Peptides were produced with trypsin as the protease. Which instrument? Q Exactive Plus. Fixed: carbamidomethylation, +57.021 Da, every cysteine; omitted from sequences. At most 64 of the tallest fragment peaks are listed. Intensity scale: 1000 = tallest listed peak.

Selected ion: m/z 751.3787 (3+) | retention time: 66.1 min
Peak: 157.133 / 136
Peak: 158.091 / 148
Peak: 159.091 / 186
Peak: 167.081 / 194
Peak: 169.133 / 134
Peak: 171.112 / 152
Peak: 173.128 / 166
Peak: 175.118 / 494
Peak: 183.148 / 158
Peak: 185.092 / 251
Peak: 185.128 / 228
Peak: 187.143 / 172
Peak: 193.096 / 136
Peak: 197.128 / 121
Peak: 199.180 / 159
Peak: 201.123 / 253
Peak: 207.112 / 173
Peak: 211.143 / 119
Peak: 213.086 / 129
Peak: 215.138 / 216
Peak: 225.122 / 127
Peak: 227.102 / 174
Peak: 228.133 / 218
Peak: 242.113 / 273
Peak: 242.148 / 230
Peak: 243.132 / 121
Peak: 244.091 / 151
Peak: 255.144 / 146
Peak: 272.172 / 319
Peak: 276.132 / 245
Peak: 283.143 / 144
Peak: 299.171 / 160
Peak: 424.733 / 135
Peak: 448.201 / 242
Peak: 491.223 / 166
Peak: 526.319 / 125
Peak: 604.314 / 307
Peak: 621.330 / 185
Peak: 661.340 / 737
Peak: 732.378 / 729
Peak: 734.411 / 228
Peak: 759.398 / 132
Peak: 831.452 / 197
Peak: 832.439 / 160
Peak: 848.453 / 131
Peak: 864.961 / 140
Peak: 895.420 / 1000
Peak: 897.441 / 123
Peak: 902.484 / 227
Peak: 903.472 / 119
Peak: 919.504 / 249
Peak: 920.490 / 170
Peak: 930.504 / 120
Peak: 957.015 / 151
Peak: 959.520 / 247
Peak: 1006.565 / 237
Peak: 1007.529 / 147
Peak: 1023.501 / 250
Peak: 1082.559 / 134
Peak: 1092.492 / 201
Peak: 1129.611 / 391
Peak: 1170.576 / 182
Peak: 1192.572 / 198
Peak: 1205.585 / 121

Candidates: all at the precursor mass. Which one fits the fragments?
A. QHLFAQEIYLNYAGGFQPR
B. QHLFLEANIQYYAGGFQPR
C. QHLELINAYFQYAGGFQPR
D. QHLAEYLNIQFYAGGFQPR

QHLELINAYFQYAGGFQPR, labeled C. Matched b and y fragment ions: 5 for A, 5 for B, 13 for C and 7 for D.

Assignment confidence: 99%
Ion assignments:
y(1): 175.118
y(2): 272.172
y(5): 604.314
y(6): 661.340
y(7): 732.378
y(9): 1023.501
y(10): 1170.576
b(5): 621.330
b(6): 734.411
b(7): 848.453
b(7)²⁺: 424.733
b(8): 919.504
b(9): 1082.559
y(1)-NH3: 158.091
y(2)-NH3: 255.144
b(4)-NH3: 491.223
b(7)-NH3: 831.452
b(8)-NH3: 902.484
INA internal: 299.171